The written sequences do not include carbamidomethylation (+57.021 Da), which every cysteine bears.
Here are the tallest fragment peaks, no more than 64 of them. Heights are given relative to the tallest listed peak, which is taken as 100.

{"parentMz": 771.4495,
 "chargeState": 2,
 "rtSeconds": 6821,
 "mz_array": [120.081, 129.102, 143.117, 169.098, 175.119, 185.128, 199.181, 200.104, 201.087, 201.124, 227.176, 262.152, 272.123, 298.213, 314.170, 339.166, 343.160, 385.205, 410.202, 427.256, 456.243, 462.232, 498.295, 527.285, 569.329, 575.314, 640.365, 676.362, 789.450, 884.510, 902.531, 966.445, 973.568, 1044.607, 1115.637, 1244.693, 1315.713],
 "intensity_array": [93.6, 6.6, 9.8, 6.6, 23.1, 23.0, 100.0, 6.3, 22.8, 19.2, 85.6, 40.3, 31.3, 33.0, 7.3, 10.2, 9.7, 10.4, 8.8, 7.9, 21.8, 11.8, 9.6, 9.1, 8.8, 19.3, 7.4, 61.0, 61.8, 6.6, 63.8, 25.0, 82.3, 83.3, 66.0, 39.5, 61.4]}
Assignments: 175.119 (y1 +R), 262.152 (y2 +S), 462.232 (y4 +AE), 575.314 (y5 +L), 676.362 (y6 +T), 789.450 (y7 +L), 902.531 (y8 +L), 973.568 (y9 +A), 1044.607 (y10 +A), 1115.637 (y11 +A), 1244.693 (y12 +E), 1315.713 (y13 +A), 227.176 (b2 +LL), 298.213 (b3 +A), 427.256 (b4 +E), 498.295 (b5 +A), 569.329 (b6 +A), 640.365 (b7 +A), 884.510 (y8-H2O), 199.181 (a2), 185.128 (int(LA)), 201.087 (int(AE)), 272.123 (int(AEA)), 314.170 (int(LAE)), 343.160 (int(AEAA))
Sequence: LLAEAAALLTLAESR
Confidence: 99%
PTMs: none
Formula: C68H120N18O22
Theoretical neutral mass: 1540.8825 Da
Error: +1.3 ppm
Neutral mass: 1540.884 Da
Stretches of unproven order: A12-E13

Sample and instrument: The sample derives from Microbacterium sp. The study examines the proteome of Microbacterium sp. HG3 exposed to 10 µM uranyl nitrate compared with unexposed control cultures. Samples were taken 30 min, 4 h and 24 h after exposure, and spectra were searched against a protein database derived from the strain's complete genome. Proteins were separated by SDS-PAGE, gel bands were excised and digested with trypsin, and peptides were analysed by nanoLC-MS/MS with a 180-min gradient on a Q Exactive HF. Recorded for this sample: strain: HG3. enzyme=trypsin. Tandem mass spectra were obtained on Q Exactive HF.